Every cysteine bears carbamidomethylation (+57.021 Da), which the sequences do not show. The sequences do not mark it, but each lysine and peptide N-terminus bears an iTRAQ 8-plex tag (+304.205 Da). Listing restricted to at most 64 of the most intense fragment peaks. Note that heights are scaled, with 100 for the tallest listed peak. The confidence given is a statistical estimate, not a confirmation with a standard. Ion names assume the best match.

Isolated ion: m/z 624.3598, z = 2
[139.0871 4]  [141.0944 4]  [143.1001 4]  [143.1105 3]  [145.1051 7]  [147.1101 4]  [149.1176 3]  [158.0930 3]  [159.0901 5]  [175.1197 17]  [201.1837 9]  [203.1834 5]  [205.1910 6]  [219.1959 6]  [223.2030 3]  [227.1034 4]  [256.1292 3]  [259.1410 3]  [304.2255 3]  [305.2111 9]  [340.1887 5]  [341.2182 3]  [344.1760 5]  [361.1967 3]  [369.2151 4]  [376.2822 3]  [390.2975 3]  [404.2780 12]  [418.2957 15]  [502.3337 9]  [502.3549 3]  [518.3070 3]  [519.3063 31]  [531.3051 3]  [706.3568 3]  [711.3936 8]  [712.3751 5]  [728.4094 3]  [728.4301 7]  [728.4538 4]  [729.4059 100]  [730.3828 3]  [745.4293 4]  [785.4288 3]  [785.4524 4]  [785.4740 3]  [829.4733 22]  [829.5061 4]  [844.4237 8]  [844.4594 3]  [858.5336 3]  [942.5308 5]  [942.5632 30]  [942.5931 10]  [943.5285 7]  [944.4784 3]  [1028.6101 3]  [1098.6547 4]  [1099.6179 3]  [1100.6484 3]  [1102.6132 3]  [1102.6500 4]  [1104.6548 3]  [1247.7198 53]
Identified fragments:
175.1197,y1
361.1967,y2
531.3051,y4
729.4059,y6
844.4237,y7
404.2780,b1
519.3063,b2
158.0930,y1-NH3
344.1760,y2-NH3
711.3936,y6-H2O
712.3751,y6-NH3
376.2822,a1
256.1292,internal PTG
369.2151,internal PTGI
159.0901,imm. W
305.2111,tag ion
Peptide: VDPTGIWR [0.90]
Mods: only the fixed ones; Chemical formula: C50[13C]7H90N15[15N]O15; Theoretical neutral mass: 1246.6977 Da; Explained intensity: 42%; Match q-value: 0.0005; Precursor neutral mass: 1246.705 Da

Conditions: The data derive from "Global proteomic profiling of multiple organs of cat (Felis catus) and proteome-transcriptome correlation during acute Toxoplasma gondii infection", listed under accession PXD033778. The sample originates from Felis catus. Sample details: time: 7 days post-infection. Peptides were produced with trypsin as the protease. For these measurements the instrument was TripleTOF 5600.